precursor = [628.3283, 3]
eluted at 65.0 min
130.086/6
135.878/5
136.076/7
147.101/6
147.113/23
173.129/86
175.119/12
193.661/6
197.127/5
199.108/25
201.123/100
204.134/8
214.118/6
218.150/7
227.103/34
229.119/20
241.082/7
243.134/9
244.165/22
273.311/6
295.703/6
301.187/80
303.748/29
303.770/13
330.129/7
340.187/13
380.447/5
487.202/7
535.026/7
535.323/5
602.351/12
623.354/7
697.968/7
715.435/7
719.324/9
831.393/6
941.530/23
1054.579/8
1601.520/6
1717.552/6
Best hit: DLEEAAALEPELSTLPGK
Chance of being right: 90%
Modifications: none; Elemental formula: C82H135N19O31; Precursor mass error: +3.1 ppm; Bonds covered: 8 of 17; Species: Equus caballus
Ions assigned: y1-NH3 (130.086); y1 (147.113); EP-CO internal (199.108); a2 (201.123); y2 (204.134); AAA internal (214.118); EP internal (227.103); b2 (229.119); LE internal (243.134); y3 (301.187); EEA internal (330.129); LEP internal (340.187); b4 (487.202); y6 (602.351); y7 (715.435); y9 (941.530)

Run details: Organism(s): Equus caballus. Sample details: material: dental pulp of cheek tooth; extract: guanidine hydrochloride extract. The sample was digested using trypsin. Instrument for these spectra: Q Exactive HF.